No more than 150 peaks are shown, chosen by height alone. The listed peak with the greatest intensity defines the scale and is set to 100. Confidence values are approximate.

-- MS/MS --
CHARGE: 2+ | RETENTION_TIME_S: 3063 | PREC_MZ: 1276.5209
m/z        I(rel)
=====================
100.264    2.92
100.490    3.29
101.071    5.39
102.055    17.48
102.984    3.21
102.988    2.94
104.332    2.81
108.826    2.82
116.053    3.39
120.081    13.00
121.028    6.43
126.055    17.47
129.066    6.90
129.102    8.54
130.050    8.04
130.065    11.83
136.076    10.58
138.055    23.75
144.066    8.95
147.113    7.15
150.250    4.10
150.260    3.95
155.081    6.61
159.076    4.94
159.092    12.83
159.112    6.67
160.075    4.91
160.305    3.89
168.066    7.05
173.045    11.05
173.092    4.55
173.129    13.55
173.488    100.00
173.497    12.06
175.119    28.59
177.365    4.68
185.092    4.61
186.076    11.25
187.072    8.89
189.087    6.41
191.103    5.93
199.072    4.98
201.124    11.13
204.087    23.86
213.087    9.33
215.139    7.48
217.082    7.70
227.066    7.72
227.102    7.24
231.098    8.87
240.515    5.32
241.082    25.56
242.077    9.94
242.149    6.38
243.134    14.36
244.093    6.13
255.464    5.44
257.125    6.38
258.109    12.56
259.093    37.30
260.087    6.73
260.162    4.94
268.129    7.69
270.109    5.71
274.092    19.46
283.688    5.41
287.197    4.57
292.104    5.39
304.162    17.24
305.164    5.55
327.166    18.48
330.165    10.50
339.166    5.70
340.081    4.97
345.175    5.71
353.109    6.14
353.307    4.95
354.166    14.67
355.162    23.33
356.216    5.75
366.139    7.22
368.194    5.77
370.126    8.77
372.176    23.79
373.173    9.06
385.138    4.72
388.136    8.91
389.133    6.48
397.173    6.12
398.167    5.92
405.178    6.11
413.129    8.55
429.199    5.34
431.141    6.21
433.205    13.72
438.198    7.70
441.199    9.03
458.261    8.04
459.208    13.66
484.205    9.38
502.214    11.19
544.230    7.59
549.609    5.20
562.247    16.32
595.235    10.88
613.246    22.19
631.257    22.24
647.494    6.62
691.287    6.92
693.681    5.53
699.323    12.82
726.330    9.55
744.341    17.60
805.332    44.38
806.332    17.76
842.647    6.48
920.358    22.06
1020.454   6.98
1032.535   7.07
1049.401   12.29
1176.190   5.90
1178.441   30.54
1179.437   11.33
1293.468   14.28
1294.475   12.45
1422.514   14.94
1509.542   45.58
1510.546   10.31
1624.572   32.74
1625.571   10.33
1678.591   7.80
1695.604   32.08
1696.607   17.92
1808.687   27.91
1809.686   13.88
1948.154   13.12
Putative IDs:
#1 GDSIEEILADSEDEEDNEEEER | confident, 99%
Mods: none
Chemical formula: C100H154N26O52
Monoisotopic mass: 2551.0205 Da
Mass error: +2.6 ppm
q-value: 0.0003
Protein match: RRP12-like protein (RRP12, Q5JTH9)
Residues: 1070-1091
Matched peaks: 175.119 (y1); 304.162 (y2); 433.205 (y3); 562.247 (y4); 691.287 (y5); 805.332 (y6); 920.358 (y7); 1049.401 (y8); 1178.441 (y9); 1293.468 (y10); 1422.514 (y11); 1509.542 (y12); 1624.572 (y13); 1695.604 (y14); 1808.687 (y15); 260.087 (b3); 373.173 (b4); 502.214 (b5); 631.257 (b6); 744.341 (b7); 544.230 (y4-H2O); 1678.591 (y14-NH3); 242.077 (b3-H2O); 355.162 (b4-H2O); 484.205 (b5-H2O); 613.246 (b6-H2O); 726.330 (b7-H2O); 345.175 (a4); 330.165 (internal SIE); 354.166 (internal IEE-H2O); 356.216 (internal EIL); 370.126 (internal EEE-H2O); 372.176 (internal IEE); 388.136 (internal EEE); 459.208 (internal SIEE); 102.055 (imm E); 305.164 (y2 13C); 806.332 (y6 13C); 1179.437 (y9 13C); 1294.475 (y10 13C); 1510.546 (y12 13C); 1625.571 (y13 13C); 1696.607 (y14 13C); 1809.686 (y15 13C)

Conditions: Material from Homo sapiens was analysed. The sample: strain: SH-SY5Y; material: conditioned culture medium (secretome); genotype: wild type; medium: serum-free RPMI. The protease used was trypsin. Data were collected with HCD fragmentation on Orbitrap Fusion.